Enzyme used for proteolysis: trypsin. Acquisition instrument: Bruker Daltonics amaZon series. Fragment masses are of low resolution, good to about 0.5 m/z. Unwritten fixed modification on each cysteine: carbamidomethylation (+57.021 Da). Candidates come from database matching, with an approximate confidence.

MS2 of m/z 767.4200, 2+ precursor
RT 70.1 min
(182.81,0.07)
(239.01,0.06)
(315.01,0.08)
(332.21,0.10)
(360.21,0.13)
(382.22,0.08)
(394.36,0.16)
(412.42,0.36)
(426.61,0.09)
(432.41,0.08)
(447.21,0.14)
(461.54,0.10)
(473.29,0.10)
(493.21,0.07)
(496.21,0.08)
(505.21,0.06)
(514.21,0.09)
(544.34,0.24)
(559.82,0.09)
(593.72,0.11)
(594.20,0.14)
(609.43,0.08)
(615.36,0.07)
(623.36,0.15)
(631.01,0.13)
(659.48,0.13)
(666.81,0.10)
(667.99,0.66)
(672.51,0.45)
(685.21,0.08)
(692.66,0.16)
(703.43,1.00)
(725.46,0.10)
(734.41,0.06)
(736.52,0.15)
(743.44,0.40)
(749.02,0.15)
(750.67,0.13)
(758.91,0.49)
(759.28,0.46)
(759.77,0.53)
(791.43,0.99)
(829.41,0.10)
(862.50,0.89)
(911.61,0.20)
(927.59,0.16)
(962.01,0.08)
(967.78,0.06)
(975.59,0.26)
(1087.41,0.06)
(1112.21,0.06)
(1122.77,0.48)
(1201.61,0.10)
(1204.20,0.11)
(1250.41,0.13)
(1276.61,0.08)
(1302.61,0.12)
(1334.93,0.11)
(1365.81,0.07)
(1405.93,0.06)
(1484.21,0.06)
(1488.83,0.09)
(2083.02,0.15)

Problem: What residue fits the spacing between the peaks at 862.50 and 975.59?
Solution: That is a gap of 113.09, so it matches leucine or isoleucine (L/I) (residue mass 113.08).

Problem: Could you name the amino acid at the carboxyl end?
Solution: Lysine (K)

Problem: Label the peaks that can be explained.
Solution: 703.43 (y13++) | 791.43 (y7) | 862.50 (y8) | 667.99 (y12++) | 1122.77 (y10) | 759.28 (prec-NH3++) | 672.51 (b6) | 743.44 (b7) | 412.42 (b4) | 975.59 (y9) | 911.61 (b9) | 394.36 (b4-H2O) | 623.36 (y5) | 1334.93 (y12) | 725.46 (b7-H2O) | 332.21 (y3) | 1405.93 (y13)

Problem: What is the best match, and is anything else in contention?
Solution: KAPDFIAPAYQQGK - 99%